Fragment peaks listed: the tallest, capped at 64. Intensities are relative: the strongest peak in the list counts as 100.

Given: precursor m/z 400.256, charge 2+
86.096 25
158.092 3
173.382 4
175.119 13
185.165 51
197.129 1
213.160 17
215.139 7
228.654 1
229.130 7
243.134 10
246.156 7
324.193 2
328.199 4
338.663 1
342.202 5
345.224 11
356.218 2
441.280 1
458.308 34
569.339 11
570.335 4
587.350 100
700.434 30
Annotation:
imm(L/I) 86.10
y1-NH3 158.09
y1 175.12
a2 185.17
b2 213.16
LE-CO internal 215.14
y2-NH3 229.13
LE internal 243.13
y2 246.16
b3-H2O 324.19
y3-NH3 328.20
b3 342.20
y3 345.22
LEL internal 356.22
y4-NH3 441.28
y4 458.31
y5-H2O 569.34
y5 587.35
y6 700.43
Peptide matches:
  VLELVAR - 99%
Modified residues: none
Share of listed intensity explained: 97%
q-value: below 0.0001
Species: Ferrimicrobium acidiphilum
Precursor neutral mass: 798.497 Da

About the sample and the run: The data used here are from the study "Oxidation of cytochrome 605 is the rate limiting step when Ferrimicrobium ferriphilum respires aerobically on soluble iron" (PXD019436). Origin (species): Ferrimicrobium acidiphilum DSM 19497. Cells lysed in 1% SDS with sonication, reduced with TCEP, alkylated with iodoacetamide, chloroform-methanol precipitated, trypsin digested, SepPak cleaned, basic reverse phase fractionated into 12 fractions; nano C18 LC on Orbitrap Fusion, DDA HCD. The sample was digested using trypsin. The fragmentation method was HCD, and the measurements were made on Orbitrap Fusion.